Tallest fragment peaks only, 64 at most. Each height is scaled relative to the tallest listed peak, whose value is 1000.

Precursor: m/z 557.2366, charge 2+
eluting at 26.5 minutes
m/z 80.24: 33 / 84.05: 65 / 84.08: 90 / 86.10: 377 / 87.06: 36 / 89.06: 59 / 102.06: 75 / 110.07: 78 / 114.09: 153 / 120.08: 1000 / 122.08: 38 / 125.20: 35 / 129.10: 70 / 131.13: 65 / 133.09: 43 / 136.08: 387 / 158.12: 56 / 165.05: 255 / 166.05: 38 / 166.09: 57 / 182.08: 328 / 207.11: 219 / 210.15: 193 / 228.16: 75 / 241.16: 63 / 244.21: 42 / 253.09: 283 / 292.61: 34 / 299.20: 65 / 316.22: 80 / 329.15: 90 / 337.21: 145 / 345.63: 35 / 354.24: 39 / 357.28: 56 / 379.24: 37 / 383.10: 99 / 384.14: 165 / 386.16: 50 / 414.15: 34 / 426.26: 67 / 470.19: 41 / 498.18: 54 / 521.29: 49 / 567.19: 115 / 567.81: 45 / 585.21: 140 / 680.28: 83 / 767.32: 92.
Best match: DHMNSISFY
Certainty: 99%
Calculated monoisotopic mass: 1112.4597 Da
Precursor mass error: -0.9 ppm
Bond coverage: 6 of 8
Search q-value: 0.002
Protein match: Dynein axonemal assembly factor 9 (DNAAF9, Q5TEA3)
Position in protein: 584-592
Taxon: Homo sapiens
Neutral mass: 1112.459 Da
Peak assignments: 86.10 [immonium L/I], 87.06 [immonium N], 110.07 [immonium H], 120.08 [immonium F], 136.08 [immonium Y], 182.08 [y1], 253.09 [b2], 329.15 [y2], 384.14 [b3], 498.18 [b4], 567.19 [b5-H2O], 585.21 [b5], 680.28 [b6-H2O], 767.32 [b7-H2O]

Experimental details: The sample is from Homo sapiens. Conditions of this sample: material: kidney tumour tissue; clinical group: renal cell carcinoma; extract: HLA class I immunopeptides (W6/32 immunoprecipitation); fraction: 3. The analysis was done without digesting the sample with a protease. The mass spectrometer used for acquisition was Q Exactive HF.